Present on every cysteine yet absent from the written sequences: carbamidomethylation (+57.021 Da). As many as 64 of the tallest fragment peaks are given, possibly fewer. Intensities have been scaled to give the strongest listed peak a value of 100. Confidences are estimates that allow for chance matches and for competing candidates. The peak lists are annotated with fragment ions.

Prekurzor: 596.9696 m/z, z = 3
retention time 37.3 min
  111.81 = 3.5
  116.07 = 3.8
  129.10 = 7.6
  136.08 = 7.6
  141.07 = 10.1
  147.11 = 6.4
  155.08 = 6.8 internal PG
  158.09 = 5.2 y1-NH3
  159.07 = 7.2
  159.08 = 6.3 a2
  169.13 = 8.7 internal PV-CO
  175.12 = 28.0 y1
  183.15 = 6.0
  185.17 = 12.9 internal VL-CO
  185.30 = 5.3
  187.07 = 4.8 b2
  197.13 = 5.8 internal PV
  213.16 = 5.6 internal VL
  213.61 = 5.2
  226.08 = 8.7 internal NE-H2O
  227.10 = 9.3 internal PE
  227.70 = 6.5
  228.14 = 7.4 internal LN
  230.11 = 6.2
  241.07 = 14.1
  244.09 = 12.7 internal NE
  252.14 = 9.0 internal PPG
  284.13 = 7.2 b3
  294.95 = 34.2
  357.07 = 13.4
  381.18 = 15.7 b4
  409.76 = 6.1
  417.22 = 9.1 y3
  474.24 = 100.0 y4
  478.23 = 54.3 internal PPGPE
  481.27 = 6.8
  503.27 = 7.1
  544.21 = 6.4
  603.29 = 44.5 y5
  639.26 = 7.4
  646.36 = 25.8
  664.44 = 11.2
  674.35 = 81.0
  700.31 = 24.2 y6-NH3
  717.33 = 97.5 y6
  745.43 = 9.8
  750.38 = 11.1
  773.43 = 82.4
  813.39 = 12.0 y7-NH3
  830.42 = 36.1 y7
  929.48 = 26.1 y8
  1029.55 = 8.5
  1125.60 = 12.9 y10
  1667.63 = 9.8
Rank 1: ADPPGPEPVVLNEGNQR
Chance of being right: 99%
Modifications: none
Share of listed intensity explained: 58%
Protein match: Potassium voltage-gated channel subfamily A member 10 (KCNA10, Q16322)
Residues: 71-87
Species: Homo sapiens

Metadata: Sampled organism(s): Homo sapiens. Peptide fragmentation: HCD.